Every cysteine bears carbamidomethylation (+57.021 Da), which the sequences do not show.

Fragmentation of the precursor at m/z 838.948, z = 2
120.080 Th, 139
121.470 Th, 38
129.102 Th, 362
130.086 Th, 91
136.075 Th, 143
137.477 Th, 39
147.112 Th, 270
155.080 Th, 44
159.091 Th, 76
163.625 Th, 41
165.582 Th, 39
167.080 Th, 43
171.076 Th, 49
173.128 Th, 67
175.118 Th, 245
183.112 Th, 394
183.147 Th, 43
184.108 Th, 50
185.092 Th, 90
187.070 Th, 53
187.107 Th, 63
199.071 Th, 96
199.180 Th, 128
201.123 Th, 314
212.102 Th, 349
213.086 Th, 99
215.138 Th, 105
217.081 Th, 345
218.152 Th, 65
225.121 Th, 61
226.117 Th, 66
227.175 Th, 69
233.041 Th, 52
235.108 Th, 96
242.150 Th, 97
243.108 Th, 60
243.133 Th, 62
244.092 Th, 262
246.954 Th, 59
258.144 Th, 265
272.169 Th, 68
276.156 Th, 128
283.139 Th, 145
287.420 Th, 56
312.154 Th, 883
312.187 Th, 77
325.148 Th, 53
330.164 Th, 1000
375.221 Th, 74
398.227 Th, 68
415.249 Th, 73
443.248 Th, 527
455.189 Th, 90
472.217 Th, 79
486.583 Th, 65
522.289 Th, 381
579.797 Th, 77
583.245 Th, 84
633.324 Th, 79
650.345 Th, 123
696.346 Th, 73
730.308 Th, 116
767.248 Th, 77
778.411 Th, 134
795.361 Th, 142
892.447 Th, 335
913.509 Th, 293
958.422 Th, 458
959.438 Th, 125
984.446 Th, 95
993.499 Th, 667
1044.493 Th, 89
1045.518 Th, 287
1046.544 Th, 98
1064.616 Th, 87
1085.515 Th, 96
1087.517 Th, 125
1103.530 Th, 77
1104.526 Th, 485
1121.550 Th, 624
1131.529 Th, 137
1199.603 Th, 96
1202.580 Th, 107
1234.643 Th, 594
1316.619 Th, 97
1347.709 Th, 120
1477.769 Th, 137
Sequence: ISELLQTNQQFVEK, probability 0.99
Molecular formula: C74H121N19O25; Calculated monoisotopic mass: 1675.8781 Da; Intensity explained: 61%; Backbone bonds with an ion: 12 of 13; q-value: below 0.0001; Measured neutral mass: 1675.881 Da
Matched peaks: 120.080 is immonium F | 129.102 is y1-H2O | 130.086 is y1-NH3 | 147.112 is y1 | 173.128 is a2 | 183.112 is b2-H2O | 199.071 is internal SE-H2O | 199.180 is internal LL-CO | 201.123 is b2 | 215.138 is internal EL-CO | 217.081 is internal SE | 225.121 is internal EL-H2O | 227.175 is internal LL | 242.150 is internal LQ | 243.108 is internal NQ | 243.133 is internal EL | 258.144 is y2-H2O | 276.156 is y2 | 312.154 is b3-H2O | 330.164 is b3 | 375.221 is y3 | 443.248 is b4 | 522.289 is y4 | 633.324 is y5-NH3 | 650.345 is y5 | 778.411 is y6 | 892.447 is y7 | 993.499 is y8 | 1103.530 is y9-H2O | 1104.526 is y9-NH3 | 1121.550 is y9 | 1234.643 is y10 | 1347.709 is y11

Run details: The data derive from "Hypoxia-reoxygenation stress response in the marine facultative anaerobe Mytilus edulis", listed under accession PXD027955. The sample was prepared from Mytilus edulis. Proteolysis was carried out with trypsin. The mass spectrometer was Q Exactive.